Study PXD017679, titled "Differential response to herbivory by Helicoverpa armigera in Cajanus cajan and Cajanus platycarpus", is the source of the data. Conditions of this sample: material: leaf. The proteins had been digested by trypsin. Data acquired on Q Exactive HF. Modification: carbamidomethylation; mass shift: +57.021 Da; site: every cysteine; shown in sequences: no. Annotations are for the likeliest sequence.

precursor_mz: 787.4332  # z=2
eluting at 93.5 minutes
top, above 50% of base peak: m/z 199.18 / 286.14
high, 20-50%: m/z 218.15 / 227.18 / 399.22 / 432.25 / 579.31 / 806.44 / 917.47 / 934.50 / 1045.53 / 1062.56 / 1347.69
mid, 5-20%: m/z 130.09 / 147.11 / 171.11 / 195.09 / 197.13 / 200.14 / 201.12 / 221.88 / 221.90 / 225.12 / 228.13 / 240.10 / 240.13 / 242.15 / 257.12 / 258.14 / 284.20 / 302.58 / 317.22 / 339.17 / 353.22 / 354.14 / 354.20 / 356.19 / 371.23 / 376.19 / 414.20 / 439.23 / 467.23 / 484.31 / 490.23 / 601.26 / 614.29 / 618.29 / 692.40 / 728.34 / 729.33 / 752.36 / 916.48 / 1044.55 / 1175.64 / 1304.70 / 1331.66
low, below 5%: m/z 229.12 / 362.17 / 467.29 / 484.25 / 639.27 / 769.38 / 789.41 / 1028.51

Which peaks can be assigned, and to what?
mz,ion
147.11,y1+
218.15,y2+
317.22,y3+
432.25,y4+
579.31,y5+
692.40,y6+
806.44,y7+
934.50,y8+
1062.56,y9+
1175.64,y10+
1347.69,y12+
227.18,b2+
284.20,b3+
399.22,b4+
130.09,y1-NH3+
200.14,y2-H2O+
201.12,y2-NH3+
789.41,y7-NH3+
917.47,y8-NH3+
1044.55,y9-H2O+
1045.53,y9-NH3+
199.18,a2+
371.23,a4+
171.11,int(LG)
228.13,int(NL)
229.12,int(DI)
242.15,int(IQ)
257.12,int(QQ)
286.14,int(LGD)
356.19,int(QNL)
362.17,int(FDV)
376.19,int(LFD)
414.20,int(GDIQ)
484.25,int(IQQN)
490.23,int(NLFD)

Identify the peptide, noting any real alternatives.
LLGDIQQNLFDVAK, 99%

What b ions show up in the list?
b2, b3 and b4.

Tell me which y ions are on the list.
y1, y2, y3, y4, y5, y6, y7, y8, y9, y10 and y12.